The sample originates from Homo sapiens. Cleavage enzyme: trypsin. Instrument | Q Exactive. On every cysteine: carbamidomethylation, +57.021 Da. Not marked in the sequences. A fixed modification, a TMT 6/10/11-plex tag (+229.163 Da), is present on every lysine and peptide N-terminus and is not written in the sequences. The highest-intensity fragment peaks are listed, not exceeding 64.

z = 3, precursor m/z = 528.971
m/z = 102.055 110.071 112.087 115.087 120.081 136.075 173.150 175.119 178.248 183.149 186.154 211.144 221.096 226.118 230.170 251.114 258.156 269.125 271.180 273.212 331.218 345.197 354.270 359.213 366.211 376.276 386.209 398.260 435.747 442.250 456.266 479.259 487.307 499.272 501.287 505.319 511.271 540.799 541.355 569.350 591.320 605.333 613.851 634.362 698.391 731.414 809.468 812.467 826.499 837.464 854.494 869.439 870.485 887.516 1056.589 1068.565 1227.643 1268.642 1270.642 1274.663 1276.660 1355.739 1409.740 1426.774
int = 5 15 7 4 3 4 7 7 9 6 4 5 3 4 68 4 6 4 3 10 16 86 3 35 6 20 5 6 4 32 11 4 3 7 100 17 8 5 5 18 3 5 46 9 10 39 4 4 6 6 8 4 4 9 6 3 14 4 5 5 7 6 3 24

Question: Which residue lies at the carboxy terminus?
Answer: K, that is, lysine.

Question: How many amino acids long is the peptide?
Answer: It has 9 residues.

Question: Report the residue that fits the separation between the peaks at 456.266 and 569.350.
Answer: The gap comes to 113.084. The residue that fits is leucine or isoleucine (L/I), residue mass 113.084.

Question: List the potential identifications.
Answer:
1. EPIERPEEK - confident

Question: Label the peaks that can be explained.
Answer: {"imm. E": 102.055, "imm. R-NH3": 112.087, "cleaved tag": 230.170, "a1": 331.218, "b1": 359.213, "y4^2": 366.211, "y1": 376.276, "y5-NH3^2": 435.747, "b2": 456.266, "y2-H2O": 487.307, "y2": 505.319, "b7^2": 540.799, "a3": 541.355, "b3": 569.350, "y8-NH3^2": 605.333, "y8^2": 613.851, "y3": 634.362, "b4": 698.391, "y4": 731.414, "a5": 826.499, "b5-NH3": 837.464, "b5": 854.494, "y5-NH3": 870.485, "y5": 887.516}

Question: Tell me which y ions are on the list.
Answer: y1, y2, y3, y4, y5 and y8.

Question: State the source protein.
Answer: Protein PRRC2C (PRRC2C, Q9Y520), residues 958 to 966.